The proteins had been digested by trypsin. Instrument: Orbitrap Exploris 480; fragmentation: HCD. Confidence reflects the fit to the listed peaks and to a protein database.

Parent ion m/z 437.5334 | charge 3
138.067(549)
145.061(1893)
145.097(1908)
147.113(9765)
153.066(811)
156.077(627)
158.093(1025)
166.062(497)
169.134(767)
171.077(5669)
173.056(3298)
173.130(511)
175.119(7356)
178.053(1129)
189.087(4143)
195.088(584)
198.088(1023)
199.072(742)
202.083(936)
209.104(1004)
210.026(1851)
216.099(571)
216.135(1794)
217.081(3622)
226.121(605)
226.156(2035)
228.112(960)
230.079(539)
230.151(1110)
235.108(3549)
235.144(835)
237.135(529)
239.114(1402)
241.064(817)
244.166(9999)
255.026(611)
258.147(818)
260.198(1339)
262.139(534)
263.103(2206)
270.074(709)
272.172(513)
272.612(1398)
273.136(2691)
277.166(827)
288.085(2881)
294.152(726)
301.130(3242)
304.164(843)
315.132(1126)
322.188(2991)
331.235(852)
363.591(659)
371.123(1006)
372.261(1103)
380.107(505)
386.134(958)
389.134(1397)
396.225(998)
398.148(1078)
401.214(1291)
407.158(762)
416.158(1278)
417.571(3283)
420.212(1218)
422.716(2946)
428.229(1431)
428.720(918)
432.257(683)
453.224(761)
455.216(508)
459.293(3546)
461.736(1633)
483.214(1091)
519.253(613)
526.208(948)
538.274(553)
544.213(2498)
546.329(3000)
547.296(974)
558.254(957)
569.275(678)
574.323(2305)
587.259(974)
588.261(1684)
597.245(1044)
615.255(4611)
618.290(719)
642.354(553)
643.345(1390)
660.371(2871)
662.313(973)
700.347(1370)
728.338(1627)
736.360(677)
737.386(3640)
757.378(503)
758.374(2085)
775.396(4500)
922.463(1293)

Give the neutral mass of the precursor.
Result 1309.578 Da; calc: (m/z − 1.00728) × 3.

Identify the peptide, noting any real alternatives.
{"TDGDFDNSSKPK": "99%"}

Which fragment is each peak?
y1 at 147.113, a2 at 189.087, b2-H2O at 199.072, b2 at 217.081, y2-H2O at 226.156, y4 2+ at 230.151, y2 at 244.166, int(DGD) at 288.085, b4-H2O at 371.123, y3 at 372.261, b4 at 389.134, y8-NH3 2+ at 453.224, y4 at 459.293, y8 2+ at 461.736, y9 2+ at 519.253, y5 at 546.329, y6-H2O at 642.354, y6-NH3 at 643.345, y6 at 660.371, y7-H2O at 757.378, y7-NH3 at 758.374, y7 at 775.396, y8 at 922.463

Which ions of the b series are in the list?
b2 and b4.

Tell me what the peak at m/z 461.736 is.
The m/z 461.736 peak is y8 2+, meaning the last 8 residues (FDNSSKPK), charge 2+.

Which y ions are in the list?
y1, y2, y3, y4, y5, y6, y7, y8 and y9.

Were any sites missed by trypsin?
Count: 0.